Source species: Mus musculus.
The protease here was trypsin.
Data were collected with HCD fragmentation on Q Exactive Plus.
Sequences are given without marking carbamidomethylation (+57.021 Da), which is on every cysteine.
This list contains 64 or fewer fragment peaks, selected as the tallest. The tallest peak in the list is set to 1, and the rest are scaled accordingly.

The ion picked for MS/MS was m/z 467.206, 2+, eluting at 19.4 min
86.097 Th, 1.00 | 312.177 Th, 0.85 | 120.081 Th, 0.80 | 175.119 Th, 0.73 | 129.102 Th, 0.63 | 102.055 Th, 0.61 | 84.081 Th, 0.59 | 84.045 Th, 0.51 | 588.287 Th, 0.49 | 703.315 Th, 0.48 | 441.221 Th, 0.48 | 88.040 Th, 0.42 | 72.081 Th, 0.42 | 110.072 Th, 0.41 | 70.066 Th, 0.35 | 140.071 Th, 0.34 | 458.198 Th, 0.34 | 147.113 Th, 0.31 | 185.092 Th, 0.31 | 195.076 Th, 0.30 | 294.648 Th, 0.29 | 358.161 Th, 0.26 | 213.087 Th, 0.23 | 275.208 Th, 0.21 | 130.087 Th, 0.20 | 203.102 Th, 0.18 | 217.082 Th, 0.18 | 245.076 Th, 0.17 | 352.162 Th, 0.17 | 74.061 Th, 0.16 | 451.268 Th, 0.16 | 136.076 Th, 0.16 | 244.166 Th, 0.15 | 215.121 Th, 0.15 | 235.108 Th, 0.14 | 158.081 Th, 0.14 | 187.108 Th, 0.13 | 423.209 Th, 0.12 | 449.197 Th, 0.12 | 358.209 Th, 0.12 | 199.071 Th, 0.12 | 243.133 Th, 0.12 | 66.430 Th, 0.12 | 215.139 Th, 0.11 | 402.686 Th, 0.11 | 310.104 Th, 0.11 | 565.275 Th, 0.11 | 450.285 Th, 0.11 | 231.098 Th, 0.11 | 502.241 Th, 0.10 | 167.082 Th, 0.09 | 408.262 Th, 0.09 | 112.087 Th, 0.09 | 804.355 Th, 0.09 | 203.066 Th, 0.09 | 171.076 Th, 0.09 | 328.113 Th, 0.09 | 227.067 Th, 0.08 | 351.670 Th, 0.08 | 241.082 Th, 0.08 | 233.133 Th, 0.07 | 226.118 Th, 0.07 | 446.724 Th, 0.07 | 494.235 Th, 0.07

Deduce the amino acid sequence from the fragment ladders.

The 2+ precursor at m/z 467.206 corresponds to a neutral mass of 932.397 Da.

The y series goes from the C-terminus, and its starting value is water plus a proton (19.018):
y1 175.119: +156.101 = R
y2 312.177: +137.058 = H
y3 441.221: +129.044 = E
y4 588.287: +147.066 = F
y5 703.315: +115.028 = D
How far from the last y ion to MH+? 230.09 = tentatively E + T, or M + V, order unknown

Combined: [230.09]DFEHR. These steps give only the mass of each gap.

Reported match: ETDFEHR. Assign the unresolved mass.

Gap 230.09 -> ET (230.090)
Calculated mass 932.399 Da; observed 932.397 Da.

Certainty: 99%
Fragment assignments: y2 (312.177), Imm-F (120.081), y1 (175.119), a1 (102.055), Imm-E-H2O (84.045), y4 (588.287), y5 (703.315), y3 (441.221), Imm-D (88.040), Imm-H (110.072), p-H2O^2 (458.198), y4^2 (294.648), b2-H2O (213.087), a2 (203.102), internal-TD (217.082), y5^2 (352.162), Imm-T (74.061), y3-H2O (423.209), internal-TD-H2O (199.071), y6^2 (402.686), b2 (231.098), Imm-R-NH3 (112.087), b3-H2O (328.113)